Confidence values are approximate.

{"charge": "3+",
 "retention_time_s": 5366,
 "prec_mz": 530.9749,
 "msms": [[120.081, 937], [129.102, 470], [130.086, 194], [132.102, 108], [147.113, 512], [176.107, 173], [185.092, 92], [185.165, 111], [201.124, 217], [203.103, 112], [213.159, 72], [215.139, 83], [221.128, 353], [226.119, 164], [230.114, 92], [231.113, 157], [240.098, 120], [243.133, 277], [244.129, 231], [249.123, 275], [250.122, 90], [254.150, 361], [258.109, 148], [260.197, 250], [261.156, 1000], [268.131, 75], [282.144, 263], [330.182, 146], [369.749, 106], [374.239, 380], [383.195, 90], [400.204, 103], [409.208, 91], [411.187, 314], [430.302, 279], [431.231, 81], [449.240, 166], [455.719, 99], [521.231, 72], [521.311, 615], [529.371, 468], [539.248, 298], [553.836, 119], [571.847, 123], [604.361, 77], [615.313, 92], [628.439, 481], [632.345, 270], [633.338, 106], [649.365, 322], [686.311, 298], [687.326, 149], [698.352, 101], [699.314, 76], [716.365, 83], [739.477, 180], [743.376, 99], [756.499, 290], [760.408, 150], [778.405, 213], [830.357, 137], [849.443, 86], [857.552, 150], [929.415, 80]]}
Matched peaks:
- y1 +K, 147.113
- y2 +L, 260.197
- y4 +GI, 430.302
- y5 +V, 529.371
- y6 +V, 628.439
- y7 +Q, 756.499
- y8 +T, 857.552
- y11++ +PST, 571.847
- b2 +FT, 249.123
- b4 +VT, 449.240
- y1-H2O, 129.102
- y1-NH3, 130.086
- y7-NH3, 739.477
- b2-H2O, 231.113
- b3-H2O, 330.182
- b4-H2O, 431.231
- b6-H2O, 615.313
- b7-H2O, 716.365
- a2, 221.128
- immonium F, 120.081
Leading candidate: FTVTPSTTQVVGILK - firm, 99%
Mods: none | Chemical formula: C73H123N17O22 | Mass error: +0.0 ppm | Intensity explained: 41% | Bonds covered: 9 of 14 | Source protein: F-actin-capping protein subunit alpha-2 (Capza2, Q3T1K5) | Residues: 179-193 | Precursor neutral mass: 1589.903 Da | Stretches of unproven order: F1-T2, V3-T4, P5-T7, G12-I13

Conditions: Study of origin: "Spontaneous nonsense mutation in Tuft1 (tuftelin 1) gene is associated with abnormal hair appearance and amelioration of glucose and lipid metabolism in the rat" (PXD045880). The biological material was derived from Rattus norvegicus. The enzyme used for digestion was trypsin. For these measurements the instrument was Orbitrap Exploris 480 and fragmentation was done by HCD.